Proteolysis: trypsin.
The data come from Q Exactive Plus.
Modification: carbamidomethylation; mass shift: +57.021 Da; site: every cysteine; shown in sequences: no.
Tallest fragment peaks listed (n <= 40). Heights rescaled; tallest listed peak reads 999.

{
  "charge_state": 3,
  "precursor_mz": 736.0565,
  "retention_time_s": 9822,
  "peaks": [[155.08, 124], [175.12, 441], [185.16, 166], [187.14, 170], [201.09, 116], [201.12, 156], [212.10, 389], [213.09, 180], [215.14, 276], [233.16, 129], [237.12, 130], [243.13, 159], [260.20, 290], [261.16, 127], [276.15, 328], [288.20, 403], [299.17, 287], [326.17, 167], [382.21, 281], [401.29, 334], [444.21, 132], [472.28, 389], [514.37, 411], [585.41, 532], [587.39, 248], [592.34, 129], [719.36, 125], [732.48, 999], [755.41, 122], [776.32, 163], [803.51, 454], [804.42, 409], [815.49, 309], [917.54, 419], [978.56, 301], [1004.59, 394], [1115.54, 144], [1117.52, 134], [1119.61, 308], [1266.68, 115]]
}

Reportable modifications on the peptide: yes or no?
No, none to report.

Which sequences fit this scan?
GIQTLADPGSFDSNAFALLLR 99%

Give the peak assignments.
175.12 [y1 +R]; 288.20 [y2 +L]; 401.29 [y3 +L]; 514.37 [y4 +L]; 585.41 [y5 +A]; 732.48 [y6 +F]; 803.51 [y7 +A]; 1004.59 [y9 +SN]; 1119.61 [y10 +D]; 1266.68 [y11 +F]; 299.17 [b3 +GIQ]; 382.21 [b4-18]; 155.08 [internal-PG]; 187.14 [internal-TL-28]; 213.09 [internal-DP]; 215.14 [internal-TL]

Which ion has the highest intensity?
Ion y6 is the peak at m/z 732.48: the last 6 residues (FALLLR), charge 1+.

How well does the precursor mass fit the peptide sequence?
From the calculated m/z, 736.0549, an error of +2.1 ppm follows.